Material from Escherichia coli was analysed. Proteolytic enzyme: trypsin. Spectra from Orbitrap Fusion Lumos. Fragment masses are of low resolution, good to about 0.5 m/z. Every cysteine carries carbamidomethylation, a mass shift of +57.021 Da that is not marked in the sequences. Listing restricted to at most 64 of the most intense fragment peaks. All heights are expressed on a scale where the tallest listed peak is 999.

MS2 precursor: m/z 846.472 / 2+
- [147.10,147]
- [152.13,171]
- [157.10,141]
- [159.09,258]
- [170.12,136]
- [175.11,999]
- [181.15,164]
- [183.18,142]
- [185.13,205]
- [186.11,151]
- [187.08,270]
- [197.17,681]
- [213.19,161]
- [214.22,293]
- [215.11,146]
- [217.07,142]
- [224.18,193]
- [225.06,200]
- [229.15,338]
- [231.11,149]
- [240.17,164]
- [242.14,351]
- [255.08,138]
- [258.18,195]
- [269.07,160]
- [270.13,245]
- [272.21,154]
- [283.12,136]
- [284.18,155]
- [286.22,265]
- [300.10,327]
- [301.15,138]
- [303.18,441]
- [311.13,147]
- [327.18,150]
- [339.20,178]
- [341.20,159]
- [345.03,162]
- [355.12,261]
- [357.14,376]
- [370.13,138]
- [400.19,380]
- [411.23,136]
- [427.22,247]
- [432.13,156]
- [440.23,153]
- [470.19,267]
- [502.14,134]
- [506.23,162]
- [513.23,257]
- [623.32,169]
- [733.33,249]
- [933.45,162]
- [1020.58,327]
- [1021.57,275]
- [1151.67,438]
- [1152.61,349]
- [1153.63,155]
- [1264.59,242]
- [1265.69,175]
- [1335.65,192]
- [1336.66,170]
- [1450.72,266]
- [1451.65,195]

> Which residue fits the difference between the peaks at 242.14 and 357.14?
That is a gap of 115.00, so it matches aspartate (D) (residue mass 115.03).

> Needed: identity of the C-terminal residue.
Arginine, written R.

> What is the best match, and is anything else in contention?
KIDAIMSSLSITEKR, probability 0.99

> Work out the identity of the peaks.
{"y1": 175.11, "y2": 303.18, "y10": 1151.67, "a4": 400.19, "b3": 357.14, "b2": 242.14, "y10 isotope": 1152.61, "y9": 1020.58, "a2": 214.22, "y13": 1450.72, "y2-NH3": 286.22, "a5": 513.23, "y6": 733.33, "y11": 1264.59, "b2-NH3": 225.06, "y13 isotope": 1451.65, "b2-H2O": 224.18, "y12": 1335.65, "b3-H2O": 339.20, "y11 isotope": 1265.69, "y12 isotope": 1336.66, "y8": 933.45, "y3": 432.13, "y1-H2O": 157.10, "b4-NH3": 411.23}

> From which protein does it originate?
Histidine-binding periplasmic protein (hisJ, P0AEU2), residues 85 to 99.

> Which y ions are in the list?
y1, y2, y3, y6, y8, y9, y10, y11, y12 and y13.